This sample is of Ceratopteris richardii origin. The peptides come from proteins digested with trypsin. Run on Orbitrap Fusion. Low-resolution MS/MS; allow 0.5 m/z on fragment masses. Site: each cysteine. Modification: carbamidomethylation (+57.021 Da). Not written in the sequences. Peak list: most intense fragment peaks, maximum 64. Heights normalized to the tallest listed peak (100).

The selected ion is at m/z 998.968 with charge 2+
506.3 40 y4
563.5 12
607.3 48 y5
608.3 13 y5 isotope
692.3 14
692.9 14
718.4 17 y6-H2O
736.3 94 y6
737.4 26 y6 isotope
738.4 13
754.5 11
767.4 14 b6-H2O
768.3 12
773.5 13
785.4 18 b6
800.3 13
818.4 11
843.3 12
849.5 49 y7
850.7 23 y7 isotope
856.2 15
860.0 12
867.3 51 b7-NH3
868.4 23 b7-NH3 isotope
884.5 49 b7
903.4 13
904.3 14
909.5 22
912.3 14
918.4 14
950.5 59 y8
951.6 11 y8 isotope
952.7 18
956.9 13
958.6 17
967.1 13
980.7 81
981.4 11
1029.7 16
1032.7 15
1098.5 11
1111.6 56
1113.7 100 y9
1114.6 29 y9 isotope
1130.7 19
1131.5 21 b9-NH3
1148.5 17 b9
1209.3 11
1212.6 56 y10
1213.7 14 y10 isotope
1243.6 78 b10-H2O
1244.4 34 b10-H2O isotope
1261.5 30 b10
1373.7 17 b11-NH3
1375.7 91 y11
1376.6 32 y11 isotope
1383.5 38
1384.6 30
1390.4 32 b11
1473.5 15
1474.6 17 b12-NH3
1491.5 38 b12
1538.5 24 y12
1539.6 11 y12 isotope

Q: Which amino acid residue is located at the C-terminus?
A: Arginine [R].

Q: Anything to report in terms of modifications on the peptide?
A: No.

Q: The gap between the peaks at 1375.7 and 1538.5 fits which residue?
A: They sit 162.8 apart, and that matches tyrosine (Y) (residue mass 163.1).

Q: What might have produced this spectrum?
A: NDQTYYVYTLETPYAR
P(correct): 99%

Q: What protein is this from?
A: PsbP C-terminal domain-containing protein (KP509_39G037400, A0A8T2Q0H8), residues 229 to 244.

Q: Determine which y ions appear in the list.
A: y4, y5, y6, y7, y8, y9, y10, y11 and y12.